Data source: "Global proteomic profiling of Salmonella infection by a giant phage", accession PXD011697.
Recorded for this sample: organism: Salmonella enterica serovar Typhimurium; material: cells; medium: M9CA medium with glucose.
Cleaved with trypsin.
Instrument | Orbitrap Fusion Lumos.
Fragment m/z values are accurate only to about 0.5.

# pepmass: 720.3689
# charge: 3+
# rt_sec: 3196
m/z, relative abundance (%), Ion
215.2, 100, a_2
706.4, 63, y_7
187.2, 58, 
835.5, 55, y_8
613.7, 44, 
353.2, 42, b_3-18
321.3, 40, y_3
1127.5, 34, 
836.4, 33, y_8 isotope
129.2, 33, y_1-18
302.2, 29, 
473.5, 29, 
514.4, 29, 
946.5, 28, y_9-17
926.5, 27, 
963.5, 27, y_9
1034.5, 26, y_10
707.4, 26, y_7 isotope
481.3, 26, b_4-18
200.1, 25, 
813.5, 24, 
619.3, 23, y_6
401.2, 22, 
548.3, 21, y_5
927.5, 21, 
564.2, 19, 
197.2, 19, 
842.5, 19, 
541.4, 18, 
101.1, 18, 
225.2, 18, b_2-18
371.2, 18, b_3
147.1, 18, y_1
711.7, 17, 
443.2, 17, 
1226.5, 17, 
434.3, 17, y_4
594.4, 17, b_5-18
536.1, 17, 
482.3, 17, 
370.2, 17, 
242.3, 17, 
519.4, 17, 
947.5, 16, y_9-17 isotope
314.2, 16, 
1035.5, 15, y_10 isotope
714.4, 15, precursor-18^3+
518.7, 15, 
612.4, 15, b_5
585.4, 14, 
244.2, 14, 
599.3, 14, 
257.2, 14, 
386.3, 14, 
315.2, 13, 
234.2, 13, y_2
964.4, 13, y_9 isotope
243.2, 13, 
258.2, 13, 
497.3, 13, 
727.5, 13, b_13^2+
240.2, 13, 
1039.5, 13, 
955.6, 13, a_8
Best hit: ELQQLKDQAAAQESANLSSK [low, 50%]; ELQQLKDQAAAQESANISSK [low, 50%]